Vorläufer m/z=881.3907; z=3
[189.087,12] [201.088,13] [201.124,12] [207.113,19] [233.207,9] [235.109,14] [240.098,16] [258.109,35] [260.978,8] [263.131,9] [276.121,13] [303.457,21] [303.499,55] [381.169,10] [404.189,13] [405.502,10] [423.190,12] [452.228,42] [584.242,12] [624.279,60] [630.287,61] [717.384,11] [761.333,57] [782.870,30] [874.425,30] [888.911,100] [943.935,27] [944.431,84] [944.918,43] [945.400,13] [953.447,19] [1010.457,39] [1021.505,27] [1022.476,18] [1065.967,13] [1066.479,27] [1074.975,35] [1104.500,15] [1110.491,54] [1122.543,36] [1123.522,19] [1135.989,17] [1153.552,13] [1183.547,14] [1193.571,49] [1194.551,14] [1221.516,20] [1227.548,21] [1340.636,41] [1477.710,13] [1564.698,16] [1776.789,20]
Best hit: TSSFAEDQPDSHFATFLHGDYNR
Confidence: 99%
Modified residues: none
Precursor error: +1.3 ppm
Backbone bonds with an ion: 16 of 22
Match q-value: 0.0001
Organism: Drosophila melanogaster
Precursor neutral mass: 2641.150 Da
Labelled peaks: y3 at 452.228, y5 at 624.279, y6 at 761.333, y6++ at 381.169, y7 at 874.425, y8 at 1021.505, y9 at 1122.543, y10 at 1193.571, y11 at 1340.636, y12 at 1477.710, y13++ at 782.870, y15 at 1776.789, y15++ at 888.911, y17++ at 1010.457, y18++ at 1074.975, y19++ at 1110.491, y21++ at 1227.548, b2 at 189.087, b3 at 276.121, b4 at 423.190, y16-H2O++ at 943.935, y16-NH3++ at 944.431, y18-H2O++ at 1065.967, y18-NH3++ at 1066.479, b3-H2O at 258.109, b9-H2O at 945.400, int AE at 201.088, int SF-CO at 207.113, int SF at 235.109

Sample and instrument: The sample under study is from Drosophila melanogaster. Sample conditions: material: cultured cells; medium: Schneider's Drosophila medium; time: 48 h. Digestion of the proteins employed trypsin. Peptides were fragmented with HCD and the spectra were recorded on Q Exactive HF.